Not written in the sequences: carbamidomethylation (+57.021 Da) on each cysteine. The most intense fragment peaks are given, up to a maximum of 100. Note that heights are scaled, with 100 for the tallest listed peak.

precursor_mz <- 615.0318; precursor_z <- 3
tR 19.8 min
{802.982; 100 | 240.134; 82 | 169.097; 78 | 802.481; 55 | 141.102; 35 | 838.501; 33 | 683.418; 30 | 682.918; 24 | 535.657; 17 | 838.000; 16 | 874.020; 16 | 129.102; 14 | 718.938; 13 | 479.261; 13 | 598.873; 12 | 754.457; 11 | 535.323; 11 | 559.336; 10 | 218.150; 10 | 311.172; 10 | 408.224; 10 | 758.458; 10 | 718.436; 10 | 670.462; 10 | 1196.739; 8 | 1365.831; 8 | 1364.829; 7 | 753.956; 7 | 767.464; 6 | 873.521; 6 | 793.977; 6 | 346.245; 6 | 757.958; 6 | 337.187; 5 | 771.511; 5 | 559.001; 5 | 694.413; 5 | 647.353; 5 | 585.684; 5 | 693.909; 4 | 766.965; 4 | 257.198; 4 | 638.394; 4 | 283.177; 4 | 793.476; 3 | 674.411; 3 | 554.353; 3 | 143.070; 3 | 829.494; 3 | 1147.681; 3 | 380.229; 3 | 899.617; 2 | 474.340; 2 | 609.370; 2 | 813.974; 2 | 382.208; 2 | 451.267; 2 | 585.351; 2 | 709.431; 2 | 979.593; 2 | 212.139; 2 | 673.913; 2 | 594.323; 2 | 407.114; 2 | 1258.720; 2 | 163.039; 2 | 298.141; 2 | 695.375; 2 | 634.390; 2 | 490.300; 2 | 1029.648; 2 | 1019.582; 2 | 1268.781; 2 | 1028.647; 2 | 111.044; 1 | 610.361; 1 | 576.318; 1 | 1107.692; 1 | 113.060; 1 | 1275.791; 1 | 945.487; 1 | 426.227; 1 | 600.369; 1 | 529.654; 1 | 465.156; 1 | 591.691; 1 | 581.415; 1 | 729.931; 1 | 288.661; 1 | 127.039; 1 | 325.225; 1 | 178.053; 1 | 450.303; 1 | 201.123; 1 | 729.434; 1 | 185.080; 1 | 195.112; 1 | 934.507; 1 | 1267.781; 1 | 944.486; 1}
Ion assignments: 141.102 [a2] | 169.097 [b2] | 201.123 [y2-NH3] | 212.139 [a3] | 218.150 [y2] | 240.134 [b3] | 257.198 [internal KK] | 298.141 [internal PAE] | 311.172 [internal AAPA] | 325.225 [internal PVK] | 337.187 [b4] | 346.245 [y3] | 380.229 [a5] | 408.224 [b5] | 450.303 [y8++] | 451.267 [a6] | 474.340 [y4] | 479.261 [b6] | 535.323 [y16+++] | 535.657 [y16+++ iso1] | 559.001 [y17+++] | 559.336 [y17+++ iso1] | 576.318 [b7] | 581.415 [internal PVKKK] | 594.323 [internal PAPAEK] | 598.873 [y11++] | 634.390 [y12++] | 647.353 [b8] | 670.462 [y6] | 673.913 [y13-H2O++] | 674.411 [y13-NH3++] | 682.918 [y13++] | 683.418 [y13++ iso1] | 709.431 [y14-H2O++] | 718.436 [y14++] | 718.938 [y14++ iso1] | 753.956 [y15++] | 754.457 [y15++ iso1] | 771.511 [y7] | 793.476 [y16-H2O++] | 793.977 [y16-H2O++ iso1] | 802.481 [y16++] | 802.982 [y16++ iso1] | 829.494 [y17-NH3++] | 838.000 [y17++] | 873.521 [y18++] | 944.486 [b11] | 945.487 [b11 iso1] | 1028.647 [y9] | 1029.648 [y9 iso1] | 1196.739 [y11] | 1267.781 [y12] | 1268.781 [y12 iso1] | 1364.829 [y13] | 1365.831 [y13 iso1]
Proposed peptide: PAAPAAPAPAEKTPVKKKA
Estimated probability: 0.99
Runners-up: none close
Theoretical neutral mass: 1842.0727 Da; Explained intensity: 80%; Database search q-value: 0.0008; Taxon: Homo sapiens

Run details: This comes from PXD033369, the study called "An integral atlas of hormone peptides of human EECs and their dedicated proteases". Sampled organism(s): Homo sapiens. Conditions of this sample: genotype: CPE knockout. A protease was not used on the sample before the peptides were measured. Source instrument: Orbitrap Exploris 480.